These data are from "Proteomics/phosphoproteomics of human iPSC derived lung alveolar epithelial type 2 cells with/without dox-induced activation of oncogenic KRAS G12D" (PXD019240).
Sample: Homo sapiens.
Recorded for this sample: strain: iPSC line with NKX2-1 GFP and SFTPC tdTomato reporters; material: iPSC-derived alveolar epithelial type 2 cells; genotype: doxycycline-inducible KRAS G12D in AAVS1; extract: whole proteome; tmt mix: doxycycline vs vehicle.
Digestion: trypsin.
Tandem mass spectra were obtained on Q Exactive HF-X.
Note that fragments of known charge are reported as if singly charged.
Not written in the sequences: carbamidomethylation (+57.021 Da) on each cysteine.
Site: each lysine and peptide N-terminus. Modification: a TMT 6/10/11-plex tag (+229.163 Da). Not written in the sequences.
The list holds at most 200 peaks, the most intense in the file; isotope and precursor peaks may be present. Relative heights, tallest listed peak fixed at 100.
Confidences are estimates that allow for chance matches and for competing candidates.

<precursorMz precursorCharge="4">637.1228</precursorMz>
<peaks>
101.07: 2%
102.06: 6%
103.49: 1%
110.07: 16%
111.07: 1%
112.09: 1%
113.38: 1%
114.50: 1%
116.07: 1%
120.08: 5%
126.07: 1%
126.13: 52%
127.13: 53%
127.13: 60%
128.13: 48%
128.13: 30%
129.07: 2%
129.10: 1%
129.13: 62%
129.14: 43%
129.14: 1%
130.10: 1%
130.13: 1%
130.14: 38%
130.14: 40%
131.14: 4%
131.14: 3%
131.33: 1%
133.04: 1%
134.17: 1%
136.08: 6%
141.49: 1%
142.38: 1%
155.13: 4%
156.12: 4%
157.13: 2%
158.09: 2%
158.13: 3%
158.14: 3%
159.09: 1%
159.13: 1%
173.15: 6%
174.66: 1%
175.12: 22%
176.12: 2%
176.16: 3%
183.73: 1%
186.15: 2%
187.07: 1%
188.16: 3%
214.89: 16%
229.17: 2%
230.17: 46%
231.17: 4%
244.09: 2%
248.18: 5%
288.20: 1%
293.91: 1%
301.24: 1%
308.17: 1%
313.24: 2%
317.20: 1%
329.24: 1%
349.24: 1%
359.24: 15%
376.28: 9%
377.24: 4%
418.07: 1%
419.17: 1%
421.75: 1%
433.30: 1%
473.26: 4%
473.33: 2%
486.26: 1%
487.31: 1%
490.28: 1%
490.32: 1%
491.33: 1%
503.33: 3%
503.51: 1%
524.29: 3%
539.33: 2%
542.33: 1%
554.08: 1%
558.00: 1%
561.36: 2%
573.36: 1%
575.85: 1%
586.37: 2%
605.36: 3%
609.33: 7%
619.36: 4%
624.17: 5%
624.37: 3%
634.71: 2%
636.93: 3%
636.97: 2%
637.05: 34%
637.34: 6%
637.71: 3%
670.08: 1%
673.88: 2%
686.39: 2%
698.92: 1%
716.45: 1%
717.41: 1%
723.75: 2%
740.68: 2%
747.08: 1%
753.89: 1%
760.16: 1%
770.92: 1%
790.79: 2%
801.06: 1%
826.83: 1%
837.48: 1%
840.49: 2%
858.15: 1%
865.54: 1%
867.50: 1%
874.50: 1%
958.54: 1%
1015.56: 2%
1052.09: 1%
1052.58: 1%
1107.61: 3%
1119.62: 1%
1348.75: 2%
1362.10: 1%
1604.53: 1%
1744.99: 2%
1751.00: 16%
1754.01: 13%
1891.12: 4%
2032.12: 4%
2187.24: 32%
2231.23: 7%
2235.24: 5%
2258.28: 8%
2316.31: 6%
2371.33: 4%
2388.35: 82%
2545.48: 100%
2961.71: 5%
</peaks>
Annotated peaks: prec = 2545.48, reporter ion = 129.13, reporter ion = 127.13, reporter ion = 127.13, reporter ion = 126.13, reporter ion = 128.13, intact tag = 230.17, reporter ion = 129.14, reporter ion = 130.14, reporter ion = 130.14, b14 = 2187.24, reporter ion = 128.13, y1 = 175.12, immonium H = 110.07, y3 = 359.24, b15 = 2258.28, immonium E = 102.06, immonium F = 120.08, reporter ion = 131.14, intact tag isotope = 231.17, b1 = 377.24, b5 2+ = 503.33, reporter ion = 131.14, b11 3+ = 634.71, y1-NH3 = 158.09, y16 3+ = 723.75, y10 2+ = 673.88, b3 = 561.36, y1 isotope = 176.12, immonium H isotope = 111.07, ASKG internal = 573.36, reporter ion = 129.14, y12 2+ = 770.92, y2 = 288.20, a1 = 349.24, immonium R-NH3 = 112.09, b2 = 490.32, reporter ion = 130.13
Matches:
  FLASKGHSEKEVADAIR - 99%
Modified residues: only the fixed ones | Monoisotopic mass: 2544.4633 Da | Backbone bonds with an ion: 9 of 16 | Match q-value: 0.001 | Species: Homo sapiens | Order not fixed by the main ion series: S4-K5, G6-H7, S8-E11, V12-D14